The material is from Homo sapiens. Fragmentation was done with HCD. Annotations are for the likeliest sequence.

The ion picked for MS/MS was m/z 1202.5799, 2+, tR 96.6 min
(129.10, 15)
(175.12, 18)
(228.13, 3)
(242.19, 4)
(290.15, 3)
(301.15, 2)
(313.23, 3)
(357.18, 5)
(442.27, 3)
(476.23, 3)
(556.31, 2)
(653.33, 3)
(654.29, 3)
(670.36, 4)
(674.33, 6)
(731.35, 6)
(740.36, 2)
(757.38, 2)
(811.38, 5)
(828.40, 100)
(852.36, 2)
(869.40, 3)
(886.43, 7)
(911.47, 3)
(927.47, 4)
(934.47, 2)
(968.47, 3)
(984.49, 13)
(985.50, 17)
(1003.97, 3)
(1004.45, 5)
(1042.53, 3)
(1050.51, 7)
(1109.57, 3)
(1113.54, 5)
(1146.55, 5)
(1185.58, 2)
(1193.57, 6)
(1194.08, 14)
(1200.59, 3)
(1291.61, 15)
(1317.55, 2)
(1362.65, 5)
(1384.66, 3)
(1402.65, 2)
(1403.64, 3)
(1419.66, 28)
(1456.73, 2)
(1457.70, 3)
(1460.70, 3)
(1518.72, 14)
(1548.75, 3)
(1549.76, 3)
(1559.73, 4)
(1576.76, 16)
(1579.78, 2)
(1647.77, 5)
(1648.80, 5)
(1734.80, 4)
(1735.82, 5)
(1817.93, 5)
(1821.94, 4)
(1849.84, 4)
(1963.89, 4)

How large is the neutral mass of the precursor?
By the relation M = (m/z − 1.00728) × 2, M is 2403.145 Da.

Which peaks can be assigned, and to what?
175.12: y1+ +R
290.15: y2+ +D
476.23: y3+ +W
674.33: y5+ +PT
731.35: y6+ +G
828.40: y7+ +P
927.47: y8+ +V
984.49: y9+ +G
1291.61: y12+ +SGY
1362.65: y13+ +A
1419.66: y14+ +G
1518.72: y15+ +V
1647.77: y16+ +E
1734.80: y17+ +S
242.19: b2+ +LK
313.23: b3+ +A
442.27: b4+ +E
556.31: b5+ +N
670.36: b6+ +N
757.38: b7+ +S
886.43: b8+ +E
985.50: b9+ +V
1042.53: b10+ +G
1113.54: b11+ +A
1200.59: b12+ +S
1576.76: b16+
811.38: y7-NH3+
653.33: b6-NH3+
740.36: b7-NH3+
869.40: b8-NH3+
968.47: b9-NH3+
1402.65: b14-H2O+
1403.64: b14-NH3+
1559.73: b16-NH3+
1193.57: parent-H2O++
1194.08: parent-NH3++
228.13: internal VGA
357.18: internal EVGA
654.29: internal PGPTWD
1735.82: y17+ M+1

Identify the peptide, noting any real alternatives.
{"LKAENNSEVGASGYGVPGPTWDR": "95%"}

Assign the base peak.
Peak at m/z 828.40, assigned y7+: the last 7 residues (PGPTWDR), charge 1+.

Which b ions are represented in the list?
b2, b3, b4, b5, b6, b7, b8, b9, b10, b11, b12 and b16.

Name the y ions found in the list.
y1, y2, y3, y5, y6, y7, y8, y9, y12, y13, y14, y15, y16 and y17.